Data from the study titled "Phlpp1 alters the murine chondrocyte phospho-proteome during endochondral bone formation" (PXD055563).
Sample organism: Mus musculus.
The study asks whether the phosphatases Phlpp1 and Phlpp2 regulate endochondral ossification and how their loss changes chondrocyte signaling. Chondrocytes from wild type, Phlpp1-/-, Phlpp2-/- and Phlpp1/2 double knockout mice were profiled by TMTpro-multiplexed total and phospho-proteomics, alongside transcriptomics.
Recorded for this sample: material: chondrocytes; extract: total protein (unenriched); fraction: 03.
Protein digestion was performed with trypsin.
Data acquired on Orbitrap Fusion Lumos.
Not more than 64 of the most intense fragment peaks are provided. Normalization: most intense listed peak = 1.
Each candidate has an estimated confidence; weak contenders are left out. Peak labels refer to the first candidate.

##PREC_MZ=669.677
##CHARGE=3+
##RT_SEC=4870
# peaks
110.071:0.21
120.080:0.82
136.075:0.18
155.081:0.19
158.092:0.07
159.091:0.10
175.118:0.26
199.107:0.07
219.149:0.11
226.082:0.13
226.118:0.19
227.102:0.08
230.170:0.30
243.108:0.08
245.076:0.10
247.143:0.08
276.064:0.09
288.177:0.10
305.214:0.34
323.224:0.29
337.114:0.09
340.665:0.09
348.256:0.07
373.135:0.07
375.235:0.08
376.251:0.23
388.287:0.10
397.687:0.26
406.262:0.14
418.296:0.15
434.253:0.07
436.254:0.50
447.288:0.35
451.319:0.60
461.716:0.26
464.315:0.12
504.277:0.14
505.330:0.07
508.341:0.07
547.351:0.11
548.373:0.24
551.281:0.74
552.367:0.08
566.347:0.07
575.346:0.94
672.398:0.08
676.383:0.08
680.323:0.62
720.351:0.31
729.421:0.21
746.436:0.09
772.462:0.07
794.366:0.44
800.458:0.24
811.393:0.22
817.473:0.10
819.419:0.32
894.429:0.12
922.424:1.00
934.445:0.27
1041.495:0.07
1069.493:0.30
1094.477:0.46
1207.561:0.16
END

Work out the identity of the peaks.
175.12 (y1+); 375.24 (y3+); 504.28 (y4+); 720.35 (y6+); 819.42 (y7+); 934.45 (y8+); 1094.48 (y9+); 1207.56 (y10+); 376.25 (b1+); 447.29 (b2+); 575.35 (b3+); 672.40 (b4+); 729.42 (b5+); 800.46 (b6+); 158.09 (y1-NH3+); 348.26 (a1+); 547.35 (a3+); 772.46 (a6+); 226.12 (internal-PGA); 305.21 (whole tag)

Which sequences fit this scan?
(+304.21)-AAQPGALC(+57.02)DVSEELSR
Confidence: 0.99

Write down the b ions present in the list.
b1, b2, b3, b4, b5 and b6.

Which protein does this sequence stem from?
Alpha-taxilin (Txlna, Q6PAM1), residues 61 to 76.

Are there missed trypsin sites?
There are none.

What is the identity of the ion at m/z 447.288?
m/z 447.288 represents b2+, namely the first 2 residues (AA), charge 1+.